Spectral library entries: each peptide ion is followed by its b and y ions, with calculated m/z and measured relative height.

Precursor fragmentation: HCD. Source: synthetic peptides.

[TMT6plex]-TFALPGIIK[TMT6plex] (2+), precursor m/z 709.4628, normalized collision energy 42
331.218 33 b1
376.276 53 y1
478.286 51 b2
489.360 24 y2
549.323 100 b3
602.444 6 y3
659.465 10 y4
662.407 43 b4
756.518 75 y5
759.460 2 b5
816.482 12 b6
869.602 8 y6
929.566 6 b7
940.639 4 y7
1042.650 2 b8
1087.708 2 y8

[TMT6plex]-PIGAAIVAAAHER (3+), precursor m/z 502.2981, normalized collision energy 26
175.119 5 y1
221.114 3 y3++
256.632 6 y4++
292.151 12 y5++
304.162 6 y2
327.670 31 y6++
377.204 37 y7++
433.746 9 y8++
440.307 1 b2
441.220 22 y3
469.264 3 y9++
497.328 12 b3
512.258 38 y4
568.366 20 b4
583.295 61 y5
601.366 4 b11++
639.403 100 b5
654.332 97 y6
665.888 5 b12++
752.487 85 b6
753.400 36 y7
851.555 12 b7
866.484 4 y8
922.592 3 b8
993.629 1 b9
1064.667 1 b10

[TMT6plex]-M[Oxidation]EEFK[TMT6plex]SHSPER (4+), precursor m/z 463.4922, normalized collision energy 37
175.119 54 y1
201.111 13 y3++
244.627 5 y4++
304.162 13 y2
313.156 11 y5++
356.672 5 y6++
377.206 10 b1
401.214 94 y3
406.226 4 y8+++
449.240 5 y9+++
455.241 3 b7+++
484.252 3 b8+++
488.246 100 y4
492.254 2 y10+++
506.248 18 b2
535.301 13 y7++
570.312 26 b5++
608.835 9 y8++
613.828 27 b6++
625.305 19 y5
635.291 19 b3
673.357 4 y9++
682.358 3 b7++
712.337 16 y6
737.878 4 y10++

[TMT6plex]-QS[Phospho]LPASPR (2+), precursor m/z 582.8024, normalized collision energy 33
175.119 88 y1
272.172 58 y2
358.229 61 b1
359.204 13 y3
525.227 14 b2
527.294 100 y5
638.311 15 b3
640.378 79 y6
806.401 14 b5

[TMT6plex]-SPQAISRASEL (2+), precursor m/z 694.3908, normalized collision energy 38
132.102 4 y1
261.145 2 y2
317.202 100 b1
348.177 1 y3
485.288 16 b7++
520.806 2 b8++
536.293 4 y10++
542.314 20 b3
564.322 5 b9++
575.315 4 y5
613.351 45 b4
628.843 23 b10++
662.347 10 y6
726.435 24 b5
775.431 6 y7
813.467 8 b6
846.468 13 y8
974.527 6 y9
1071.579 54 y10

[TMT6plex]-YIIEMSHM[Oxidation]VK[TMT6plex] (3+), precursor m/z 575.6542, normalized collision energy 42
376.276 81 y1
380.223 5 y4++
393.234 51 b1
475.344 69 y2
506.318 71 b2
552.292 5 b7++
619.402 54 b3
622.380 10 y3
748.444 100 b4
879.485 34 b5
966.517 30 b6

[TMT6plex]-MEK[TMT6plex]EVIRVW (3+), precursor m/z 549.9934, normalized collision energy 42
205.097 20 y1
304.166 6 y2
361.211 14 b1
424.259 15 b3++
460.267 9 y3
488.781 100 b4++
490.253 15 b2
538.315 79 b5++
573.351 11 y4
579.863 9 y7++
594.857 45 b6++
644.385 24 y8++
672.419 15 y5
801.462 9 y6
976.554 5 b4
1075.622 5 b5
1188.706 2 b6

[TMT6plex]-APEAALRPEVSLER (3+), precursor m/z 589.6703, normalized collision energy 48
175.119 100 y1
301.207 70 b1
304.162 6 y2
398.260 3 b2
415.224 2 y7++
417.246 4 y3
469.785 5 b7++
504.278 10 y4
518.311 1 b8++
527.303 46 b3
582.832 17 b9++
585.336 4 y10++
598.340 40 b4
603.346 20 y5
620.854 5 y11++
632.367 2 b10++
669.377 25 b5
675.883 4 b11++
732.389 6 y6
733.902 4 y13++
782.461 5 b6
829.441 33 y7

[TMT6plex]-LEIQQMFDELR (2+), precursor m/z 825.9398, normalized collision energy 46
175.119 75 y1
288.203 58 y2
343.254 46 b1
417.246 42 y3
472.297 100 b2
532.273 5 y4
585.381 40 b3
679.341 4 y5
713.440 31 b4
810.381 4 y6
841.498 16 b5
938.440 2 y7
972.539 2 b6
1066.499 2 y8
1179.583 3 y9
1234.634 2 b8
1308.625 2 y10

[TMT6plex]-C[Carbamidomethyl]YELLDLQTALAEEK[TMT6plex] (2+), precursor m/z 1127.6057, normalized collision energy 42
376.276 41 y1
390.201 71 b1
505.318 26 y2
553.264 30 b2
616.358 4 y9++
634.361 15 y3
682.307 100 b3
705.398 20 y4
795.391 46 b4
818.482 10 y5
889.519 8 y6
908.475 17 b5
990.567 7 y7
1023.502 58 b6
1136.586 8 b7
1231.710 2 y9
1264.645 5 b8
1346.736 2 y10
1365.692 2 b9

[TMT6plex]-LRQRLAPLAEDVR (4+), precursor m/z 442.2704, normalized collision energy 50
175.119 53 y1
250.181 9 b2++
261.843 30 b4+++
274.187 100 y2
299.538 7 b5+++
323.217 6 b6+++
343.254 6 b1
355.568 9 b7+++
389.214 6 y3
392.261 17 b4++
393.263 2 b8+++
448.803 8 b5++
484.322 2 b6++
499.355 4 b2
518.257 2 y4
532.848 3 b7++
589.294 4 y5
589.390 1 b8++
627.414 4 b3
702.378 1 y6

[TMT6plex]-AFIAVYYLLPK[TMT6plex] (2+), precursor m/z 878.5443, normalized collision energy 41
301.207 45 b1
376.276 21 y1
448.276 63 b2
473.328 100 y2
561.360 48 b3
586.413 12 y3
632.397 74 b4
699.497 4 y4
731.465 52 b5
862.560 3 y5
894.529 32 b6
1025.623 2 y6
1057.592 14 b7
1170.676 4 b8

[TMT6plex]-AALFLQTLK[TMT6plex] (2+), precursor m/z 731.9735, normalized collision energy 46
301.207 65 b1
372.244 100 b2
376.276 34 y1
485.328 77 b3
489.360 15 y2
590.407 13 y3
632.397 47 b4
718.466 8 y4
745.481 15 b5
831.550 4 y5
873.540 7 b6
974.587 1 b7
978.619 2 y6

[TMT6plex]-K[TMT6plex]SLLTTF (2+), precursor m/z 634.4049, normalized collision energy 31
166.086 6 y1
267.134 14 y2
368.182 2 y3
450.818 75 b4++
501.342 100 b5++
551.865 78 b6++
587.428 5 b1
674.460 6 b2
787.544 14 b3
900.628 23 b4
1001.676 13 b5
1102.724 2 b6